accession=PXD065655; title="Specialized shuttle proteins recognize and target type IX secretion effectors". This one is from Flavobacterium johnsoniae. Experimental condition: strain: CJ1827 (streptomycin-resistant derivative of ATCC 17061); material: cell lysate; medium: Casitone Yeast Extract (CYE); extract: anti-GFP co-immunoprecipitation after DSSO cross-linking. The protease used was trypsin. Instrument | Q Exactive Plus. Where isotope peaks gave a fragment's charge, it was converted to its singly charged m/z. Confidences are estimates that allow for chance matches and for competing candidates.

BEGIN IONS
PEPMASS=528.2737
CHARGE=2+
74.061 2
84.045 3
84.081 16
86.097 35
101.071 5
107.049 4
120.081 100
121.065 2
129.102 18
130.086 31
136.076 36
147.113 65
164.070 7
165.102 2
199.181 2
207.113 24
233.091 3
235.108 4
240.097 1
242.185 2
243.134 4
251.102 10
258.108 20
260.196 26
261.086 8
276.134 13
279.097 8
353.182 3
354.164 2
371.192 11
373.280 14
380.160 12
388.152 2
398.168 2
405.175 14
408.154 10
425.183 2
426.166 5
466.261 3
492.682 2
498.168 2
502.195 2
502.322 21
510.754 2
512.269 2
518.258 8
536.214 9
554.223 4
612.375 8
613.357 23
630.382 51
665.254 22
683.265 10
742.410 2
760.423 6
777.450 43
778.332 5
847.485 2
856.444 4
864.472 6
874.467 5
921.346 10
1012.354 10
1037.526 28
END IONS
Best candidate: YS(fo)FQELIK
Confidence: 0.60
Not ruled out: (fo)-YSFQELIK (confidence 0.25)
Peak assignments, taking the likeliest candidate: 84.045 = imm E-H2O, 84.081 = imm K-NH3, 86.097 = imm L/I, 101.071 = imm Q, 120.081 = imm F, 129.102 = y1-H2O, 130.086 = y1-NH3, 136.076 = imm Y, 147.113 = y1, 240.097 = internal-QE-H2O, 242.185 = y2-H2O, 243.134 = internal-EL, 251.102 = a2, 258.108 = internal-QE, 260.196 = y2, 261.086 = b2-H2O, 276.134 = internal-FQ, 279.097 = b2, 353.182 = internal-QEL-H2O, 371.192 = internal-QEL, 373.280 = y3, 398.168 = a3, 405.175 = internal-FQE, 408.154 = b3-H2O, 426.166 = b3, 502.322 = y4, 518.258 = internal-FQEL, 536.214 = b4-H2O, 554.223 = b4, 612.375 = y5-H2O, 613.357 = y5-NH3, 630.382 = y5, 665.254 = b5-H2O, 683.265 = b5, 760.423 = y6-NH3, 777.450 = y6, 778.332 = b6-H2O, 874.467 = y7-H2O